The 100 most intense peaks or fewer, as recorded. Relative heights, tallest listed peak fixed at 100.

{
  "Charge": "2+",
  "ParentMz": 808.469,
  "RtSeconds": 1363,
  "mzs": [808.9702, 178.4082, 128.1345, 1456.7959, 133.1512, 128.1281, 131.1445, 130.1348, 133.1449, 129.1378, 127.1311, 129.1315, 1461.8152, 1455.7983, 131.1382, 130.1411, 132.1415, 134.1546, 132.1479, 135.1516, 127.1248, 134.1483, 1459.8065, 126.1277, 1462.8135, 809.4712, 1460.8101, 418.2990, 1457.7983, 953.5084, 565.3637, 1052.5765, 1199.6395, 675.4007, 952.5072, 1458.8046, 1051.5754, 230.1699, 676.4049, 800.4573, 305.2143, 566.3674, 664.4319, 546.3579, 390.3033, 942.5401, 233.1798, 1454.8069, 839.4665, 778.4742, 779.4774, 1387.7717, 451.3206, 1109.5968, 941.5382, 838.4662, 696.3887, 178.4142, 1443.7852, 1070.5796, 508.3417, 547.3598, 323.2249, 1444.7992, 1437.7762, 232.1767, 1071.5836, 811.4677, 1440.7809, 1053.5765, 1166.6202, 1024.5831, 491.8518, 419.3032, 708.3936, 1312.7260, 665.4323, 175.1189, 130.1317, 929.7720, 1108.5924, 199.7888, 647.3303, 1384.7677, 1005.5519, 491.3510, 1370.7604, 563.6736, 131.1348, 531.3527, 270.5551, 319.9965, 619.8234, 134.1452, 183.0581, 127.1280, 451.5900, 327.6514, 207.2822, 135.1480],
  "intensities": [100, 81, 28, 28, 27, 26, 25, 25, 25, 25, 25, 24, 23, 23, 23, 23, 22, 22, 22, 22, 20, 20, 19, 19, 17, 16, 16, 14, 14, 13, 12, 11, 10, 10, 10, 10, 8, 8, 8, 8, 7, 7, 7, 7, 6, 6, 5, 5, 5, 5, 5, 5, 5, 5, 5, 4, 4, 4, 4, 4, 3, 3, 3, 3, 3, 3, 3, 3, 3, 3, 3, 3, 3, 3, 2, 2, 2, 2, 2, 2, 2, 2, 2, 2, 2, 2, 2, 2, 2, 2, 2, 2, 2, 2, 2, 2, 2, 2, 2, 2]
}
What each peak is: 128.1345 reporter, 133.1512 reporter, 128.1281 reporter, 131.1445 reporter, 130.1348 reporter, 133.1449 reporter, 129.1378 reporter, 127.1311 reporter, 129.1315 reporter, 131.1382 reporter, 130.1411 reporter, 132.1415 reporter, 134.1546 reporter, 132.1479 reporter, 135.1516 reporter, 127.1248 reporter, 134.1483 reporter, 126.1277 reporter, 418.2990 b1, 565.3637 y3, 1052.5765 y7-H2O, 675.4007 b3, 952.5072 b5, 1051.5754 b6, 676.4049 b3 isotope, 305.2143 cleaved tag, 566.3674 y3 isotope, 664.4319 y4, 546.3579 b2, 390.3033 a1, 942.5401 y6 isotope, 778.4742 y5, 779.4774 y5 isotope, 451.3206 y1, 941.5382 y6, 838.4662 b4, 1070.5796 y7, 508.3417 y2, 547.3598 b2 isotope, 1071.5836 y7 isotope, 1053.5765 y7-H2O isotope, 419.3032 b1 isotope, 665.4323 y4 isotope, 130.1317 reporter, 1108.5924 b7, 131.1348 reporter, 134.1452 reporter, 127.1280 reporter, 135.1480 reporter
Shortlist:
1) [+304.2071]-LQEYNVGGK[+304.2071] | 99%
Calculated monoisotopic mass: 1614.9227 Da
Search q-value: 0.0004
Source protein: Large proline-rich protein BAG6 (BAG6, P46379)
Position in protein: 72-80
Species: Homo sapiens
Precursor neutral mass: 1614.923 Da
Order not fixed by the main ion series: none

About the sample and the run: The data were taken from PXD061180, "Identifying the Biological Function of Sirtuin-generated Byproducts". The sample material stems from Homo sapiens. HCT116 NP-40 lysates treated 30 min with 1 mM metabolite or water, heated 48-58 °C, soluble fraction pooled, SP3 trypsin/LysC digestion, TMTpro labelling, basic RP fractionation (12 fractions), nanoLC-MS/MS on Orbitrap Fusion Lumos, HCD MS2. Sample conditions: strain: HCT116; material: cell lysate; extract: soluble fraction after 48-58 °C heat gradient; multiplexed treatments: water control, O-acetyl-ADP-ribose, ADP-ribose, nicotinamide, NAD, AMP (1 mM each). Proteolysis was carried out with trypsin. MS instrument: Orbitrap Fusion Lumos | fragmentation: HCD.